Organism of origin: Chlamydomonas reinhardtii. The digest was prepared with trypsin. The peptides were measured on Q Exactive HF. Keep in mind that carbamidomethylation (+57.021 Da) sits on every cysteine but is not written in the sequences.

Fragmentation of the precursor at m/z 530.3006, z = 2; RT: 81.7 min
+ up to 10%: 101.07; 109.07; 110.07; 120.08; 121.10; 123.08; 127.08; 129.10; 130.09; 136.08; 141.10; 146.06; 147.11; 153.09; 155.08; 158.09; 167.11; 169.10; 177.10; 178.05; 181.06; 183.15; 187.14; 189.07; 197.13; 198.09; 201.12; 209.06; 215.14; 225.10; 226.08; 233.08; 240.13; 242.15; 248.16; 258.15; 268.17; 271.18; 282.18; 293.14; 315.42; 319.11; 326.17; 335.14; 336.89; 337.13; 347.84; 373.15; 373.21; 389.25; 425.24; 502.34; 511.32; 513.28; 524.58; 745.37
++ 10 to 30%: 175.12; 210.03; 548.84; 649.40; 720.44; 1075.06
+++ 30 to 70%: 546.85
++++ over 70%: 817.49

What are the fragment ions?
| m/z | ion |
|---|---|
| 175.12 | y(1) |
| 389.25 | y(3) |
| 502.34 | y(4) |
| 649.40 | y(5) |
| 720.44 | y(6) |
| 817.49 | y(7) |
| 158.09 | y(1)-NH3 |
| 271.18 | y(2)-NH3 |
| 225.10 | b(2)-H2O |
| 226.08 | b(2)-NH3 |
| 101.07 | a(1) |
| 141.10 | int(PA-CO) |
| 169.10 | int(PA) |
| 187.14 | int(LT-CO) |
| 197.13 | int(LT-H2O) |
| 215.14 | int(LT) |
| 120.08 | immonium F |

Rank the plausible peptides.
QNPAFLTLR
Confidence: very high